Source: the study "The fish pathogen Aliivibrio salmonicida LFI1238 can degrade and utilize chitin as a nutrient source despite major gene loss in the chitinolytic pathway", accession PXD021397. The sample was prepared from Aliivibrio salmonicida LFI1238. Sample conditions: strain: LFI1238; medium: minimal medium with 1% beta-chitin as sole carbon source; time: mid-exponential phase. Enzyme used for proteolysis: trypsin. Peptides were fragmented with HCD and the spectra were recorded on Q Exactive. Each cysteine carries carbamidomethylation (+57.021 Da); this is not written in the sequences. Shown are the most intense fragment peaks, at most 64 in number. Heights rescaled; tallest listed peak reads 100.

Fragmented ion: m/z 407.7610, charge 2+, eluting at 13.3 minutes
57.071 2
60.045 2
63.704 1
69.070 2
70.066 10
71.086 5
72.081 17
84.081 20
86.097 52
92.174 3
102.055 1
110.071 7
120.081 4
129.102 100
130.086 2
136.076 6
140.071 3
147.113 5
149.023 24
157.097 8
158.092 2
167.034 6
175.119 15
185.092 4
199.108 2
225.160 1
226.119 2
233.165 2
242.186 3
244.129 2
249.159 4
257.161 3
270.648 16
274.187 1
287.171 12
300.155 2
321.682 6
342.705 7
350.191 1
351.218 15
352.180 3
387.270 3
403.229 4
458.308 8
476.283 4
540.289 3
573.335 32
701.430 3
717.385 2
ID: IKDALVR (0.99)
Formula: C36H67N11O10
Error: +0.3 ppm
Share of listed intensity explained: 44%
Backbone bonds with an ion: 6 of 6
From protein: Malonyl CoA-acyl carrier protein transacylase (fabD, B6EIZ9)
Organism: Aliivibrio salmonicida
Order taken from the database: none
Peak assignments:
57.071 2 ?
60.045 2 ?
63.704 1 ?
69.070 2 ?
70.066 10 ?
71.086 5 ?
72.081 17 imm(V)
84.081 20 imm(K-NH3)
86.097 52 imm(L/I)
92.174 3 ?
102.055 1 ?
110.071 7 ?
120.081 4 ?
129.102 100 ?
130.086 2 ?
136.076 6 ?
140.071 3 ?
147.113 5 ?
149.023 24 ?
157.097 8 ?
158.092 2 y1-NH3
167.034 6 ?
175.119 15 y1
185.092 4 ?
199.108 2 ?
225.160 1 b2-NH3
226.119 2 ?
233.165 2 ?
242.186 3 b2
244.129 2 ?
249.159 4 ?
257.161 3 y2-NH3
270.648 16 ?
274.187 1 y2
287.171 12 y5++
300.155 2 int. DAL
321.682 6 ?
342.705 7 y6-NH3++
350.191 1 ?
351.218 15 y6++
352.180 3 ?
387.270 3 y3
403.229 4 ?
458.308 8 y4
476.283 4 ?
540.289 3 ?
573.335 32 y5
701.430 3 y6
717.385 2 ?